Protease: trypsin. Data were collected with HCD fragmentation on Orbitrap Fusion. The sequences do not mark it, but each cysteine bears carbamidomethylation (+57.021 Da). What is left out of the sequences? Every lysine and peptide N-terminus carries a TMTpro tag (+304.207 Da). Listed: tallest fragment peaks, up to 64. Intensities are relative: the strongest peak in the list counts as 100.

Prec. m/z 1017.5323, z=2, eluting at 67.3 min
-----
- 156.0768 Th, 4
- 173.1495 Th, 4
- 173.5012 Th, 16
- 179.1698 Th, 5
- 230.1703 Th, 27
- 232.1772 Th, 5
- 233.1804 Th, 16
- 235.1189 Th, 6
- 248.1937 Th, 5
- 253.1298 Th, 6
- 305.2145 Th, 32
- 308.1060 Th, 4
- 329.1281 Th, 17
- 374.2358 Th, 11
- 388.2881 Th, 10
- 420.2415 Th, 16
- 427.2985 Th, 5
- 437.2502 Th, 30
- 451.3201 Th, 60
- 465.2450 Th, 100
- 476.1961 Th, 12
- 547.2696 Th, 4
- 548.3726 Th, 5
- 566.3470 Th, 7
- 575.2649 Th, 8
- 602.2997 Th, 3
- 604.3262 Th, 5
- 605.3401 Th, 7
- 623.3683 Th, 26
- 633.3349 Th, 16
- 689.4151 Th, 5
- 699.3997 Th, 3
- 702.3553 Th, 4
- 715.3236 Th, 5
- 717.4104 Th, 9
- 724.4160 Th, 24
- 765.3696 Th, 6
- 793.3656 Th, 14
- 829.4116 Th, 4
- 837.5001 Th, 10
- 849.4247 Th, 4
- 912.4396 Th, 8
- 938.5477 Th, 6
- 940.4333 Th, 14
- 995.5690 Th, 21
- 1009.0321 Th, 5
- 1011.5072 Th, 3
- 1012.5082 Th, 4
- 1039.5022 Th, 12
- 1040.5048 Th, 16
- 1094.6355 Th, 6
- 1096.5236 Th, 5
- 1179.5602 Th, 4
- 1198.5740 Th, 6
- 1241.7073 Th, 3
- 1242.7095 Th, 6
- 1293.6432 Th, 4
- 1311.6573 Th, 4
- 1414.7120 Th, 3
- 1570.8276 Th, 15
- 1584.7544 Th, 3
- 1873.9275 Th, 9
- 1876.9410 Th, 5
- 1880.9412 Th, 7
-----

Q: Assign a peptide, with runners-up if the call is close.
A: CPACFVGTITGDK
Match confidence: 0.99

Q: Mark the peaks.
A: 465.2450: b(1), 451.3201: y(1), 305.2145: intact tag, 437.2502: a(1), 623.3683: y(3), 724.4160: y(4), 995.5690: y(7), 329.1281: int(PAC), 633.3349: b(3), 793.3656: b(4), 940.4333: b(5), 476.1961: int(PACF), 1039.5022: b(6), 837.5001: y(5), 575.2649: int(PACFV), 912.4396: a(5), 605.3401: a(3), 566.3470: y(2), 1094.6355: y(8), 938.5477: y(6), 765.3696: a(4), 1096.5236: b(7), 308.1060: int(CF), 1179.5602: b(8)-18, 1011.5072: a(6), 1241.7073: y(9)

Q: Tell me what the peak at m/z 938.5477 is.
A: Peak m/z 938.5477 -> y(6): the last 6 residues (TITGDK), charge 1+.